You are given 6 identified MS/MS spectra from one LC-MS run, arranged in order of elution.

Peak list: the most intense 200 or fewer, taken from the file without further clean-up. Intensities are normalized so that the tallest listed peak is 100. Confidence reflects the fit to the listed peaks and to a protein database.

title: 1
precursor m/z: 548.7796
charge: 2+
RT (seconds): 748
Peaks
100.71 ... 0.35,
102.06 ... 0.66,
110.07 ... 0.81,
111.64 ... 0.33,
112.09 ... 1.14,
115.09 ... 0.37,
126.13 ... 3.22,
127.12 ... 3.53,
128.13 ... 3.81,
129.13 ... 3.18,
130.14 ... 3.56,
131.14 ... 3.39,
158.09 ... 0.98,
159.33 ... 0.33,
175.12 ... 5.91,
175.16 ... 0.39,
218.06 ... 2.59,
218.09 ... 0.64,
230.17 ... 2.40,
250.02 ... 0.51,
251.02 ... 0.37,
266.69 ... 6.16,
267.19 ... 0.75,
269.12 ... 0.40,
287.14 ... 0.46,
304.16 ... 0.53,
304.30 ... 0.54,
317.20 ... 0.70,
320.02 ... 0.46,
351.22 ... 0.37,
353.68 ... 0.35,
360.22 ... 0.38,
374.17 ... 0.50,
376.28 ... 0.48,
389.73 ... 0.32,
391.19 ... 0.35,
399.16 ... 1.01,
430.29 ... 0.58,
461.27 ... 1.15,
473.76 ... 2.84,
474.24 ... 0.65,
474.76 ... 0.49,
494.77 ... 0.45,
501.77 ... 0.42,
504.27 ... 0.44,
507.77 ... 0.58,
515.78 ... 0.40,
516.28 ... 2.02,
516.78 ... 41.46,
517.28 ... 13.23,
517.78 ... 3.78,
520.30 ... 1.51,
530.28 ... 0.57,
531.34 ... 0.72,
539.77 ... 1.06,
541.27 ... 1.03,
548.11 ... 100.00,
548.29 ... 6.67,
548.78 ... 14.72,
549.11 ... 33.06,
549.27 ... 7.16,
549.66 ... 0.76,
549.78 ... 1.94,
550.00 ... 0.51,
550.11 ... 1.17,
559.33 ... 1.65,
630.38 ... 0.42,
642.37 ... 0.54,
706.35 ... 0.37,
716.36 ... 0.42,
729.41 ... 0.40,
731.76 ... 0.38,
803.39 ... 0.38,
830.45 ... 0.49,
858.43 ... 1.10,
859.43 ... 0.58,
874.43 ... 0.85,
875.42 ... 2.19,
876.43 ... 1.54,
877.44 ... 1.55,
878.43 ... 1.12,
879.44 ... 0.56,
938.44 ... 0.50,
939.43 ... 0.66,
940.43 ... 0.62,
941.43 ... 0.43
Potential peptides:
  (tmt)-SLEM(ox)SER (prob. 0.90)
Matched peaks: 102.06 [immonium E], 112.09 [immonium R-17], 126.13 [reporter], 127.12 [reporter], 128.13 [reporter], 129.13 [reporter], 130.14 [reporter], 131.14 [reporter], 158.09 [y1-17], 175.12 [y1], 230.17 [cleaved tag], 287.14 [y2-17], 304.16 [y2], 317.20 [b1], 374.17 [y3-17], 391.19 [y3], 430.29 [b2], 516.78 [precursor-64^2], 517.28 [precursor-64^2 isotope], 517.78 [precursor-64^2 2nd isotope], 539.77 [precursor-18^2], 548.78 [precursor^2], 559.33 [b3]

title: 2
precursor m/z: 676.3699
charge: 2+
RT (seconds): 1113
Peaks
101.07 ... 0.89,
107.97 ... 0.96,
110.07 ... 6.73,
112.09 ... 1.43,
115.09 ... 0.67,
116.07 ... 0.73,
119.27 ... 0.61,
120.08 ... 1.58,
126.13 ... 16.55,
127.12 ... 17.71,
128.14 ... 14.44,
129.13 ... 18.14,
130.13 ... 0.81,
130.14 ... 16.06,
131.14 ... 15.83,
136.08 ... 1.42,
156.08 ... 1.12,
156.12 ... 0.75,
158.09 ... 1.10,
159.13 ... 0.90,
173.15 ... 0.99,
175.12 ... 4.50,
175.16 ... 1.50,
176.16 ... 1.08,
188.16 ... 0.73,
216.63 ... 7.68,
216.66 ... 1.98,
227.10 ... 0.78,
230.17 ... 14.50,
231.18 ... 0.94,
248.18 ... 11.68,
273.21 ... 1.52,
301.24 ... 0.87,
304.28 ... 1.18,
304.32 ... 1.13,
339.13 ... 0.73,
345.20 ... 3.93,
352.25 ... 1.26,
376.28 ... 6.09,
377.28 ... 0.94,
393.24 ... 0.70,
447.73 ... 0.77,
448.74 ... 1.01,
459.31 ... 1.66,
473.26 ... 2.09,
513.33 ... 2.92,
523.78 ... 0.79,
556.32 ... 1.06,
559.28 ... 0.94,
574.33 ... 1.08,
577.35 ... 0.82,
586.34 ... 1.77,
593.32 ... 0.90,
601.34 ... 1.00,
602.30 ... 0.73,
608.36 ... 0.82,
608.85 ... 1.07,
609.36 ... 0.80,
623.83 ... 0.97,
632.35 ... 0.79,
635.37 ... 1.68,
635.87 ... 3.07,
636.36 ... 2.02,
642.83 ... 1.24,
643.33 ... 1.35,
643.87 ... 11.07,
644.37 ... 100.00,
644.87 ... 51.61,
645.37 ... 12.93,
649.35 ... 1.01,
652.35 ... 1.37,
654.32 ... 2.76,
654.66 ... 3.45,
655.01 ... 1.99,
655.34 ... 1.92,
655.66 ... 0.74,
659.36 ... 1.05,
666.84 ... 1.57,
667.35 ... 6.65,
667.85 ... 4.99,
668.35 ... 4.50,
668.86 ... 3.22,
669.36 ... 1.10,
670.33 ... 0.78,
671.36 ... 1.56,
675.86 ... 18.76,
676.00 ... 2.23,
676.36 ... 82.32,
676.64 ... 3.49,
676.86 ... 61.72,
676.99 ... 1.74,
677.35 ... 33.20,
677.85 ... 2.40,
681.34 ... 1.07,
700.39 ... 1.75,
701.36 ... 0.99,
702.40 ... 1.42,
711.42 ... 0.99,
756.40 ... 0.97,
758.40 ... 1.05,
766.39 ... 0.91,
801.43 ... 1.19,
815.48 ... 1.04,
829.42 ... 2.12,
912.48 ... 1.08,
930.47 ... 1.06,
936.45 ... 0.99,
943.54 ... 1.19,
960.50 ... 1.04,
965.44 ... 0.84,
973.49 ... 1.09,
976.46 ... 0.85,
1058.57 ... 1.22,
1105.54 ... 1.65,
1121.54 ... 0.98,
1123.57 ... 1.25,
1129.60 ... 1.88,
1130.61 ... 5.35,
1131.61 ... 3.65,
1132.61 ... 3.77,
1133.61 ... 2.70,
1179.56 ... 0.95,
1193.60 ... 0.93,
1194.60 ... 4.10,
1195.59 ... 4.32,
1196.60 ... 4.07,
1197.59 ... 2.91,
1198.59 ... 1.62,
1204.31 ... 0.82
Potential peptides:
  (tmt)-DQLNEM(ox)K(tmt) (prob. 0.90)
Matched peaks: 101.07 [immonium Q], 126.13 [reporter], 127.12 [reporter], 128.14 [reporter], 129.13 [reporter], 130.13 [reporter], 130.14 [reporter], 131.14 [reporter], 230.17 [cleaved tag], 231.18 [cleaved tag isotope], 345.20 [b1], 376.28 [y1], 377.28 [y1 isotope], 459.31 [y2-64], 473.26 [b2], 586.34 [b3], 644.37 [precursor-64^2], 644.87 [precursor-64^2 isotope], 645.37 [precursor-64^2 2nd isotope], 652.35 [y3], 700.39 [b4], 702.40 [y4-64], 766.39 [y4], 801.43 [a5], 815.48 [y5-64], 829.42 [b5], 943.54 [y6-64], 976.46 [b6]

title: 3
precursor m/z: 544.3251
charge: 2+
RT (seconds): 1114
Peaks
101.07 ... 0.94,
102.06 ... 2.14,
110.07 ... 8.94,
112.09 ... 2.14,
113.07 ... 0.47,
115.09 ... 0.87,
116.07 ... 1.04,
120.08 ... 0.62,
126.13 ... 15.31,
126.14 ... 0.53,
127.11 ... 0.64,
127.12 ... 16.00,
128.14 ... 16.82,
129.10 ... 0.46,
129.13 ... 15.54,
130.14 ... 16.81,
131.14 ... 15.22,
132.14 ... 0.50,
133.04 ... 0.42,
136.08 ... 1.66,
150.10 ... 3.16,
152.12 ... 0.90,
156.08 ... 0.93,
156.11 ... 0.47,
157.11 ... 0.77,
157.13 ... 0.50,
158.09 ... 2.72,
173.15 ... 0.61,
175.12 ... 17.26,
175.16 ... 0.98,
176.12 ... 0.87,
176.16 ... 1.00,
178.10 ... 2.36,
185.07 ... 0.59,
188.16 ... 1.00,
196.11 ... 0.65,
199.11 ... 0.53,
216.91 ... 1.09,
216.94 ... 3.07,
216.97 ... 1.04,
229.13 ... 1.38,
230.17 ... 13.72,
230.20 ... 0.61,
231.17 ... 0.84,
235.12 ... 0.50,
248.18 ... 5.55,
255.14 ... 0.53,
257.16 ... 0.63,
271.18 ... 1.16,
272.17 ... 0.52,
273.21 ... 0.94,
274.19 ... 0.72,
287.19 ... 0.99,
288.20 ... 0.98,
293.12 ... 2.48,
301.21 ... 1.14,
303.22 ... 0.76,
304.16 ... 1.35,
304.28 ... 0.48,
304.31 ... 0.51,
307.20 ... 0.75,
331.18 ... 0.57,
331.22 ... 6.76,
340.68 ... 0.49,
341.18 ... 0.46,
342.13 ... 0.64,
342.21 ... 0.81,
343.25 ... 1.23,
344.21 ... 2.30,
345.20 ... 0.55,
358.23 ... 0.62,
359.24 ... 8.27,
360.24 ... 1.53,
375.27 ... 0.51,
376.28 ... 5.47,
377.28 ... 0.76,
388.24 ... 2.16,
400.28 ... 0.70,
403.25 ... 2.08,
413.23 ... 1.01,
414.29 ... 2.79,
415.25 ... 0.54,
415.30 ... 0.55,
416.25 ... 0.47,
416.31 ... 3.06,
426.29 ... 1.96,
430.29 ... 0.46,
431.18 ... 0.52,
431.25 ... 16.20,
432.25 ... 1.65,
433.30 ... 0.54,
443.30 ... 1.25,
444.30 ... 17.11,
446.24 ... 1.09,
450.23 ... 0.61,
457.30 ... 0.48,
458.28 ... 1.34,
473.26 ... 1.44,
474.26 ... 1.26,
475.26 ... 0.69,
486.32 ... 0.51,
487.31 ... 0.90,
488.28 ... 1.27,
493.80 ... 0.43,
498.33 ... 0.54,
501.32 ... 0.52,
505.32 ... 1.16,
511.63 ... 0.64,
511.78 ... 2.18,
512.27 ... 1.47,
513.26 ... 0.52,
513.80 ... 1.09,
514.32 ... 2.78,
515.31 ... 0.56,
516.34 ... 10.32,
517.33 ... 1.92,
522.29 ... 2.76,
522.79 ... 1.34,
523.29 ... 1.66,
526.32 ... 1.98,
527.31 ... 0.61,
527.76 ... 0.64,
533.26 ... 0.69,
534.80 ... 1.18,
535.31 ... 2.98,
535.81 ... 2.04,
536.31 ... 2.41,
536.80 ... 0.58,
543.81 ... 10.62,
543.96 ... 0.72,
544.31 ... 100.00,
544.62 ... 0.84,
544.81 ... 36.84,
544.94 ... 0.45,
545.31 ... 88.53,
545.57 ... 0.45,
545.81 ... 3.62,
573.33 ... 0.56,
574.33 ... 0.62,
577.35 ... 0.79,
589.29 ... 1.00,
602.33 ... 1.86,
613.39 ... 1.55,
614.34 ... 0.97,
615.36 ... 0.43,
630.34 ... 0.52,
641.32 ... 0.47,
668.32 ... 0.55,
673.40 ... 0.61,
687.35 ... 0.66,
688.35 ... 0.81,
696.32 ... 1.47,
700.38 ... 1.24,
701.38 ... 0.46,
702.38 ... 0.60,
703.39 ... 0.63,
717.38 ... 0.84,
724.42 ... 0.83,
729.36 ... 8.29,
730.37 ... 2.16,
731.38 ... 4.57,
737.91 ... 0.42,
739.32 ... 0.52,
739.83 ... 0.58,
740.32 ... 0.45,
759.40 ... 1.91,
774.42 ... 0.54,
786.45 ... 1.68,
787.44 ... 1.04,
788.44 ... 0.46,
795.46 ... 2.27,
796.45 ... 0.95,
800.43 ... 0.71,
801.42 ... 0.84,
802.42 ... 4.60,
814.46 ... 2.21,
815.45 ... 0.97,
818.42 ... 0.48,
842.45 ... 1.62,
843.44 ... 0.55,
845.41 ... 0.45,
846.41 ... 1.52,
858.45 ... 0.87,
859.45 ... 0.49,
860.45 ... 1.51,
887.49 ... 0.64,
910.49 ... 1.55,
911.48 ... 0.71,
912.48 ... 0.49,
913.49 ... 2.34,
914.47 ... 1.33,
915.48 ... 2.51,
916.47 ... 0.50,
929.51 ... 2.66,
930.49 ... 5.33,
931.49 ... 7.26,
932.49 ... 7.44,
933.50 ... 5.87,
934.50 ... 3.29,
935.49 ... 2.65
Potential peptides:
  (tmt)-ANVVSNVR (prob. 0.90)
Matched peaks: 112.09 [immonium R-17], 126.13 [reporter], 127.12 [reporter], 128.14 [reporter], 129.13 [reporter], 130.14 [reporter], 131.14 [reporter], 132.14 [reporter isotope], 157.11 [y1-18], 158.09 [y1-17], 175.12 [y1], 176.12 [y1 isotope], 229.13 [y4-18^2], 230.17 [cleaved tag], 231.17 [cleaved tag isotope], 257.16 [y2-17], 273.21 [a1], 274.19 [y2], 301.21 [b1], 415.25 [b2], 486.32 [a3], 514.32 [b3], 574.33 [y5], 613.39 [b4], 673.40 [y6], 787.44 [y7], 788.44 [y7 isotope], 796.45 [b6-18], 814.46 [b6]

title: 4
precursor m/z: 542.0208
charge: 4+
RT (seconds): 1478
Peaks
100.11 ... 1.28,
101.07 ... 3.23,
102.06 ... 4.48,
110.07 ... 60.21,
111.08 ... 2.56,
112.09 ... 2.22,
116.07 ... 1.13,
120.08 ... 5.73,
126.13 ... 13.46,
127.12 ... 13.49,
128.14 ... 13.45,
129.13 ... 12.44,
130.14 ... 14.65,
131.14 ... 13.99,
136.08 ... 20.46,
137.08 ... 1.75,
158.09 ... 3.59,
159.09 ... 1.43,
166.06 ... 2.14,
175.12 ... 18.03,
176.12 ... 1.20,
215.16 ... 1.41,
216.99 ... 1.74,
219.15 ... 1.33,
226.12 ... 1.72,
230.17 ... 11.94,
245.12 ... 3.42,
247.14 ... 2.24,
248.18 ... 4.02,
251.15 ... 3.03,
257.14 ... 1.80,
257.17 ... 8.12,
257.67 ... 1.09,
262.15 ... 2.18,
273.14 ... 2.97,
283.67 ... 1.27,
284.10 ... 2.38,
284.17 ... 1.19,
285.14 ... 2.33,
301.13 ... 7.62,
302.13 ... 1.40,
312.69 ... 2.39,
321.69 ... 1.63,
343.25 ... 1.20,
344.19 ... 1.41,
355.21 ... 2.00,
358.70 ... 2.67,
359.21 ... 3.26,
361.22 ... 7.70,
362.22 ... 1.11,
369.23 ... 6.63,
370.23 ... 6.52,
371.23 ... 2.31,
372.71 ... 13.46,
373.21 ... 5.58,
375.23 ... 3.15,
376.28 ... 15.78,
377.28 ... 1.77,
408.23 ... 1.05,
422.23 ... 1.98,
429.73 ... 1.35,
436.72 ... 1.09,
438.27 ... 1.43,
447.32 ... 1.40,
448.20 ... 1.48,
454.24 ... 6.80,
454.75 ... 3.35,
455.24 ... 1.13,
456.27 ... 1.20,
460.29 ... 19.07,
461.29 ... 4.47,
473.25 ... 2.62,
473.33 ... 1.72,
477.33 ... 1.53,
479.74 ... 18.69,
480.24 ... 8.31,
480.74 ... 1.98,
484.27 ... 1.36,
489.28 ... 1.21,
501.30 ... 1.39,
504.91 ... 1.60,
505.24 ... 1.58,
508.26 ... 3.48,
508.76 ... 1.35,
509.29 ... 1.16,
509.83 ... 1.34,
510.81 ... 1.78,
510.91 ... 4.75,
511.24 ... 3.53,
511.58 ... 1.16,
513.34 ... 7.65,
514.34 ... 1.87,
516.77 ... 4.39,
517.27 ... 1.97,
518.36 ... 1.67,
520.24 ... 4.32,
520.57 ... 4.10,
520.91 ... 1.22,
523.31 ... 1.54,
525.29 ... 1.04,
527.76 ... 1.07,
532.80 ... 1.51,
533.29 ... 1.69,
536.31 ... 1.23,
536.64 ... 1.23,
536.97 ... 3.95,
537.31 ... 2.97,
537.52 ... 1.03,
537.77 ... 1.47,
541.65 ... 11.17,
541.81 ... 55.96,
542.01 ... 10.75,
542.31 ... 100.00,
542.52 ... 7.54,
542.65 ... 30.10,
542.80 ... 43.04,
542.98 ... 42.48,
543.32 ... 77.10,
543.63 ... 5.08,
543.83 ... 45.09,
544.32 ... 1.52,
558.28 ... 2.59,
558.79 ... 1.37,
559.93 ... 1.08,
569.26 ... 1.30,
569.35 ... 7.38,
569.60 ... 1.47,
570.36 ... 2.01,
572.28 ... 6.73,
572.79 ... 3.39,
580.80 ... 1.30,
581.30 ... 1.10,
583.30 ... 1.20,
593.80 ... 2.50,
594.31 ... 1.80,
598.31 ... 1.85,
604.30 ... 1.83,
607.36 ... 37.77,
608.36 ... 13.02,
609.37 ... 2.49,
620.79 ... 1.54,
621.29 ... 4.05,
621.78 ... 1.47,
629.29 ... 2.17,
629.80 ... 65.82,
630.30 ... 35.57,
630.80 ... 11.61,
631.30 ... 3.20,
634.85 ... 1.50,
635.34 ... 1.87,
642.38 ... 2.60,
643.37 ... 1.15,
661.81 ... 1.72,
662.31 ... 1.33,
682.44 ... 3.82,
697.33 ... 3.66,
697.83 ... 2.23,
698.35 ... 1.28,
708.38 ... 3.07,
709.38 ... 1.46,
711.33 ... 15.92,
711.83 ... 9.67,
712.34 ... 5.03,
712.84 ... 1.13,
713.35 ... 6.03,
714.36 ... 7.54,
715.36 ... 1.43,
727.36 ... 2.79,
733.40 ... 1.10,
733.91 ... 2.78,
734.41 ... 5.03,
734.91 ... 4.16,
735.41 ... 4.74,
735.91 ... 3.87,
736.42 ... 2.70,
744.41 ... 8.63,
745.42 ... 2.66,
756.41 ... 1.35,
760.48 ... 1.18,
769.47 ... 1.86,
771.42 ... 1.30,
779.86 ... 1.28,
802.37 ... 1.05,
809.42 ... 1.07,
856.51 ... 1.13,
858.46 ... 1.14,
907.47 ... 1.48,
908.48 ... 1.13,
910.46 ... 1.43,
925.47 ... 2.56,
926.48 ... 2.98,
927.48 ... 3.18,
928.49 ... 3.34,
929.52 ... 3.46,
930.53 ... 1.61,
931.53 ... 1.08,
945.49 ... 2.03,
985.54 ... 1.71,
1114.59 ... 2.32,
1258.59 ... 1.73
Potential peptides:
  (tmt)-RDNEVDGQDYHFVVSR (prob. 0.99)
Matched peaks: 101.07 [immonium Q], 102.06 [immonium E], 110.07 [immonium H], 111.08 [immonium H isotope], 112.09 [immonium R-17], 120.08 [immonium F], 126.13 [reporter], 127.12 [reporter], 128.14 [reporter], 129.13 [reporter], 130.14 [reporter], 131.14 [reporter], 136.08 [immonium Y], 137.08 [immonium Y isotope], 158.09 [y1-17], 175.12 [y1], 176.12 [y1 isotope], 219.15 [internal FV-28], 230.17 [cleaved tag], 245.12 [y2-17], 247.14 [internal FV], 251.15 [b2^2], 257.14 [internal HF-28], 262.15 [y2], 273.14 [internal YH-28], 285.14 [internal HF], 301.13 [internal YH], 302.13 [internal YH isotope], 344.19 [y3-17], 361.22 [y3], 362.22 [y3 isotope], 372.71 [y6^2], 373.21 [y6^2 isotope], 422.23 [b5^2], 448.20 [internal YHF], 454.24 [y7^2], 454.75 [y7^2 isotope], 455.24 [y7^2 2nd isotope], 460.29 [y4], 461.29 [y4 isotope], 479.74 [b6^2], 480.24 [b6^2 isotope], 480.74 [b6^2 2nd isotope], 484.27 [b2-17], 501.30 [b2], 508.26 [b7^2], 508.76 [b7^2 isotope], 537.52 [precursor-18^4], 537.77 [precursor-17^4], 569.26 [b12^3], 569.60 [b12^3 isotope], 572.28 [b8^2], 572.79 [b8^2 isotope], 598.31 [b3-17], 604.30 [y10^2], 607.36 [y5], 608.36 [y5 isotope], 609.37 [y5 2nd isotope], 620.79 [b9-18^2], 621.29 [b9-17^2], 629.80 [b9^2], 630.30 [b9^2 isotope], 630.80 [b9^2 2nd isotope], 631.30 [b9^2 3rd isotope], 661.81 [y11^2], 662.31 [y11^2 isotope], 711.33 [b10^2], 711.83 [b10^2 isotope], 712.34 [b10^2 2nd isotope], 712.84 [b10^2 3rd isotope], 727.36 [b4-17], 744.41 [y6], 745.42 [y6 isotope], 779.86 [b11^2], 907.47 [y7], 908.48 [y7 isotope], 1258.59 [b9]

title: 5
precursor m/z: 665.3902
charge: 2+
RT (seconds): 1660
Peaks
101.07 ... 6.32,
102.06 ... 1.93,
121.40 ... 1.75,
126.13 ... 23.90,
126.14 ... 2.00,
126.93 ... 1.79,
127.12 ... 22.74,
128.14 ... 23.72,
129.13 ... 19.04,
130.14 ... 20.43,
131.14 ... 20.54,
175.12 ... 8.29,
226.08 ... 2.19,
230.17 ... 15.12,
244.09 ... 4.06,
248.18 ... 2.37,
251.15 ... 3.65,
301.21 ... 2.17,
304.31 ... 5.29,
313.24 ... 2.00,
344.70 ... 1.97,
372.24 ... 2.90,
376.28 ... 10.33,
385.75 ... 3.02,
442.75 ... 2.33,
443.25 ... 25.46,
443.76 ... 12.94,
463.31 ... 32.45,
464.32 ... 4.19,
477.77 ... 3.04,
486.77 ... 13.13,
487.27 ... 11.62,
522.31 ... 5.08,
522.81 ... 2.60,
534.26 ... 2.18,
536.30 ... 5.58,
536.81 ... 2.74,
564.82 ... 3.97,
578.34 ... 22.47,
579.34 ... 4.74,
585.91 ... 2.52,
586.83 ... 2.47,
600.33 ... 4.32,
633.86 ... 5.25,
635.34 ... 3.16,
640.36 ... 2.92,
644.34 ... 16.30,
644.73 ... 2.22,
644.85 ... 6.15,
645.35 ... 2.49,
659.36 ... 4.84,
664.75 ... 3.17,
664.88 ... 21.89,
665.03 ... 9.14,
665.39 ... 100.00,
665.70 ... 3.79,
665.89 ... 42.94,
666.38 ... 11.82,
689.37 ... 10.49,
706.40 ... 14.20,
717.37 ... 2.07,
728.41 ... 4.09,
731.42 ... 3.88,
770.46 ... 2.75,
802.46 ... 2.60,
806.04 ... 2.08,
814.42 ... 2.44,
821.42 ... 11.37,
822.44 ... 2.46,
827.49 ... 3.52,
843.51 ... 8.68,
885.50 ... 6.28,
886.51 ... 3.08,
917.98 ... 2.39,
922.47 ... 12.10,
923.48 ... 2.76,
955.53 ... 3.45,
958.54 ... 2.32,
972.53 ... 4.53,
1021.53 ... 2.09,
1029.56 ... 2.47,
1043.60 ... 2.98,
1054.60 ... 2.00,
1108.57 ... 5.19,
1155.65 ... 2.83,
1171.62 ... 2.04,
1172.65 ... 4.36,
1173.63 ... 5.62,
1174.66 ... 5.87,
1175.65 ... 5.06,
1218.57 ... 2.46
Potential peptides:
  (tmt)-AADLQVQVTR (prob. 0.90)
Matched peaks: 101.07 [immonium Q], 126.13 [reporter], 127.12 [reporter], 128.14 [reporter], 129.13 [reporter], 130.14 [reporter], 131.14 [reporter], 175.12 [y1], 230.17 [cleaved tag], 301.21 [b1], 372.24 [b2], 665.39 [precursor^2], 665.89 [precursor^2 isotope], 728.41 [b5], 827.49 [b6], 843.51 [y7], 955.53 [b7], 958.54 [y8], 1029.56 [y9], 1054.60 [b8], 1155.65 [b9]

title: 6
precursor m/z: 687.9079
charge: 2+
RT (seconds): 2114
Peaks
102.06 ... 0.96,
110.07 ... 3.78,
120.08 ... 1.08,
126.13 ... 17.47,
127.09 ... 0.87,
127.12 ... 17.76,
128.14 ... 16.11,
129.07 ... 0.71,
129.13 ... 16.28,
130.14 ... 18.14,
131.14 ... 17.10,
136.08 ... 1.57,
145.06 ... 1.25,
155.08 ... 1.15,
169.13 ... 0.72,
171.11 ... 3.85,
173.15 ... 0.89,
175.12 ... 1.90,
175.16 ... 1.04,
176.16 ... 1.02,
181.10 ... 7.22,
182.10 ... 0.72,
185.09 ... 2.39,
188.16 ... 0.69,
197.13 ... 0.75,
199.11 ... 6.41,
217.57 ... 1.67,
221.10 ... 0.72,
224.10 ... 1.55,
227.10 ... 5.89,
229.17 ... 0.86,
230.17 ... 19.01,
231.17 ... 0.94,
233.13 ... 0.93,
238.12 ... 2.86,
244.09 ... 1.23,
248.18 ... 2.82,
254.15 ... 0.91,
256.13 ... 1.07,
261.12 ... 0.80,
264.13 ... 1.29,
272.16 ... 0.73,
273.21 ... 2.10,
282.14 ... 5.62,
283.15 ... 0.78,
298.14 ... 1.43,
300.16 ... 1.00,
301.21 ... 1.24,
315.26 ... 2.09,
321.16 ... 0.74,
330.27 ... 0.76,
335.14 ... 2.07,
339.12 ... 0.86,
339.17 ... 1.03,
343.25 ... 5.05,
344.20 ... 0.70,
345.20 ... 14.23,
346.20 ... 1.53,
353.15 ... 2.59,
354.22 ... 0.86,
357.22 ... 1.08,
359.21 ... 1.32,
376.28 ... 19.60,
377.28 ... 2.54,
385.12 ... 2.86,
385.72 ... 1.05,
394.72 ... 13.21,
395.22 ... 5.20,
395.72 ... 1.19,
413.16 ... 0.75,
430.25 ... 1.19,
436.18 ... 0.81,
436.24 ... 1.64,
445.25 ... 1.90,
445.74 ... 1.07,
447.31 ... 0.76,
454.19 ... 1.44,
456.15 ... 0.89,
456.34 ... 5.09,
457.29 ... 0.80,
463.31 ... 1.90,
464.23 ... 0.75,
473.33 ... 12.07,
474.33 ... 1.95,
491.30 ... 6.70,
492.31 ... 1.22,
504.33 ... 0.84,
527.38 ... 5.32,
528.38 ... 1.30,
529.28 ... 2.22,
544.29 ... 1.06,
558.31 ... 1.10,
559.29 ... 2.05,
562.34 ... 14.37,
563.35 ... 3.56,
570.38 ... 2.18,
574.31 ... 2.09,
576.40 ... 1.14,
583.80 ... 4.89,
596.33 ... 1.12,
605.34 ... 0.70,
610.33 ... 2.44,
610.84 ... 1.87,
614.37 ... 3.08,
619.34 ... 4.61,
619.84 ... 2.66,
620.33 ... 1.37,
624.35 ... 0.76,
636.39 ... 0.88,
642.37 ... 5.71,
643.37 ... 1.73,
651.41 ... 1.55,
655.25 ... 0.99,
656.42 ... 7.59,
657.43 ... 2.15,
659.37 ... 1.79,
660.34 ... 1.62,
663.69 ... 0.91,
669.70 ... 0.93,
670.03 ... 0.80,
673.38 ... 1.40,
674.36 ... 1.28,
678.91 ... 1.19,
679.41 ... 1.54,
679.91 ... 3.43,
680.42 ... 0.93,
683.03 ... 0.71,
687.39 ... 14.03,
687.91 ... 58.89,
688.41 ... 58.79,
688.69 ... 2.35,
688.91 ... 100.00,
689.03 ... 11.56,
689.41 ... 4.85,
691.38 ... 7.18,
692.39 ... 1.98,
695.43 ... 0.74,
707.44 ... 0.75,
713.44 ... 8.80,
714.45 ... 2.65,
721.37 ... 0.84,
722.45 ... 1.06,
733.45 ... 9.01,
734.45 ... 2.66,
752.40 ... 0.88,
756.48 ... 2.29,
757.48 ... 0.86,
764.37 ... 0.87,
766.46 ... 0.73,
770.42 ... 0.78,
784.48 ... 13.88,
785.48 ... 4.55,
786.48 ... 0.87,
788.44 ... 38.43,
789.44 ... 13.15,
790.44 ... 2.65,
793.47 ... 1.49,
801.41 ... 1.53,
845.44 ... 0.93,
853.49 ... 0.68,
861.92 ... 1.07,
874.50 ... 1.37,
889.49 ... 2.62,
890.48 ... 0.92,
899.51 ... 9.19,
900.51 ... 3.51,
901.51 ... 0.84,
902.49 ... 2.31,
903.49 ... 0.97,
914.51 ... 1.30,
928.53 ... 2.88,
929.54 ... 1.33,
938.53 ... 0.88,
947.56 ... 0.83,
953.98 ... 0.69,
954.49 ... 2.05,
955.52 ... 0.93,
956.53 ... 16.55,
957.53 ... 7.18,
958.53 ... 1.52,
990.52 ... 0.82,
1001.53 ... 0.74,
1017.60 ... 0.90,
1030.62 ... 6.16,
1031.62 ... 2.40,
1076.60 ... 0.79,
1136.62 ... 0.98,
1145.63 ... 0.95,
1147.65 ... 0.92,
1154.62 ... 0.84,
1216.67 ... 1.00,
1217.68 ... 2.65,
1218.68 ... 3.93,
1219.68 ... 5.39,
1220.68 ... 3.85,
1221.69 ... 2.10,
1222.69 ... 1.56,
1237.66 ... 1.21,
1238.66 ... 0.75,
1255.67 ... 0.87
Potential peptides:
  (tmt)-DPSLPYPK(tmt) (prob. 0.95)
Matched peaks: 126.13 [reporter], 127.12 [reporter], 128.14 [reporter], 129.13 [reporter], 130.14 [reporter], 131.14 [reporter], 136.08 [immonium Y], 230.17 [cleaved tag], 231.17 [cleaved tag isotope], 345.20 [b1], 346.20 [b1 isotope], 376.28 [y1], 377.28 [y1 isotope], 473.33 [y2], 474.33 [y2 isotope], 529.28 [b3], 614.37 [a4], 624.35 [b4-18], 636.39 [y3], 642.37 [b4], 643.37 [b4 isotope], 687.91 [precursor^2], 688.41 [precursor^2 isotope], 733.45 [y4], 734.45 [y4 isotope], 902.49 [b6], 903.49 [b6 isotope], 1030.62 [y7], 1031.62 [y7 isotope]

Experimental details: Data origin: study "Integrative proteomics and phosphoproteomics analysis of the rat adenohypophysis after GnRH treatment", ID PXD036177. Source species: Rattus norvegicus. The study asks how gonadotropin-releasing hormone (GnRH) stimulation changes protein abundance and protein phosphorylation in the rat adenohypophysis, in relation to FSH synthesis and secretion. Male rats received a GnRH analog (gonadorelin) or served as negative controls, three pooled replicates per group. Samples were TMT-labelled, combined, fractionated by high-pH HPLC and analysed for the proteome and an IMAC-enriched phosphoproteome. Sample details: material: adenohypophysis; multiplexed conditions: negative control and GnRH (gonadorelin) treated. The sample was digested using trypsin. Mass spectrometer Q Exactive HF, fragmentation HCD.